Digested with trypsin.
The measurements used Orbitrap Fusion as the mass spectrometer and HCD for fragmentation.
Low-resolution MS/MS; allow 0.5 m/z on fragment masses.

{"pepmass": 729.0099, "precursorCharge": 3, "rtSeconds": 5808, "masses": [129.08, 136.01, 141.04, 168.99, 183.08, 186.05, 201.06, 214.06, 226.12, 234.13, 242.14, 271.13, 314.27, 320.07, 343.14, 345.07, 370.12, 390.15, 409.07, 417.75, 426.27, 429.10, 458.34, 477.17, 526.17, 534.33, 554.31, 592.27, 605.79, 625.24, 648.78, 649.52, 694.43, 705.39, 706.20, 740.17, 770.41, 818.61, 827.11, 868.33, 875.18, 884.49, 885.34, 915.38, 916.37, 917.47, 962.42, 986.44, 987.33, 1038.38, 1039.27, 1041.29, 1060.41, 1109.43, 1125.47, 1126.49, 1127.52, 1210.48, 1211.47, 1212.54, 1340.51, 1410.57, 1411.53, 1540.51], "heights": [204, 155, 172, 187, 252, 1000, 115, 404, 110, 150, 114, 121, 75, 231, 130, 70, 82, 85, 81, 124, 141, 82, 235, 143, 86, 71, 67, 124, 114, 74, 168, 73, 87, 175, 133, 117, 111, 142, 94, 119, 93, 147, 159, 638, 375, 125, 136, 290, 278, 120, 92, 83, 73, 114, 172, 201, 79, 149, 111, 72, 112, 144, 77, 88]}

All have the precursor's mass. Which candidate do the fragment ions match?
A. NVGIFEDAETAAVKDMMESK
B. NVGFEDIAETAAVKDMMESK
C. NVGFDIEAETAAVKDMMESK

C, sequence NVGFDIEAETAAVKDMMESK.

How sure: 99%
Ions assigned:
y1-H2O 129.08
a2 186.05
b2 214.06
y2 234.13
b3 271.13
y3-H2O 345.07
a4 390.15
y4-NH3 477.17
y11²⁺ 605.79
y5 625.24
y6 740.17
y14²⁺ 770.41
y15²⁺ 827.11
y7 868.33
y16²⁺ 884.49
y18²⁺ 986.44
y9 1038.38
y9 M+1 1039.27
y10 1109.43
y11 1210.48
y11 M+1 1211.47
y13 1410.57
y13 M+1 1411.53